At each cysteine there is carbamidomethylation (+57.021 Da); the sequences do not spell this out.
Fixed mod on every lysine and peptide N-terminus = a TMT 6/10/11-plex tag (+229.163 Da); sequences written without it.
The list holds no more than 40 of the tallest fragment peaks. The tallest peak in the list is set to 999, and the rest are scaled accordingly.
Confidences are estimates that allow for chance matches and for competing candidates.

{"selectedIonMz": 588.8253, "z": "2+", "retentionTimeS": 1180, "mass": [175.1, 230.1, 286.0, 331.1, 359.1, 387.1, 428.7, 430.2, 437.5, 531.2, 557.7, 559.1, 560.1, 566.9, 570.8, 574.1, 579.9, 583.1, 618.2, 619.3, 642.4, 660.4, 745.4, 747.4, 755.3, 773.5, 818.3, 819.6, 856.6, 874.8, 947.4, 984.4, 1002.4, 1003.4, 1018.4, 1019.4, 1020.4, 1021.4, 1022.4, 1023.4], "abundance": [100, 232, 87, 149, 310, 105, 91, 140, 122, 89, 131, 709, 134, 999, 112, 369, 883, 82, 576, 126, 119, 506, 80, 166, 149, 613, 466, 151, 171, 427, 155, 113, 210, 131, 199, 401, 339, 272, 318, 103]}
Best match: EAETLTQR
Probability: 99%
Modifications: only the fixed ones
Monoisotopic mass: 1175.6349 Da
Backbone bonds with an ion: 6 of 7
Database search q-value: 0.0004
Protein match: Myosin-14 (Myh14, Q6URW6)
Residues the ladder does not order: T6-Q7
Fragment annotation: 579.9 = precursor-H2O++, 559.1 = b3+, 773.5 = b5+, 618.2 = y5+, 660.4 = b4+, 818.3 = y7+, 359.1 = b1+, 1002.4 = b7+, 747.4 = y6+, 755.3 = b5-H2O+, 331.1 = a1+, 430.2 = b2+, 560.1 = b3+ isotope, 1003.4 = b7+ isotope, 619.3 = y5+ isotope, 642.4 = b4-H2O+, 984.4 = b7-H2O+, 387.1 = y3-NH3+, 175.1 = y1+, 531.2 = a3+, 286.0 = y2-NH3+

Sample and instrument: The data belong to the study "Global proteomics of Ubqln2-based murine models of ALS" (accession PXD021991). The study covers Homo sapiens and Mus musculus. Sample details: material: hippocampus; tmt channels: Ubqln2 knockout and wild type littermates mixed; method: TMT10-plex SPS-MS3, Orbitrap Fusion; fraction: 5. Proteins were digested with trypsin. Precursors were fragmented using CID. MS2 resolution: low (0.5 m/z tolerance).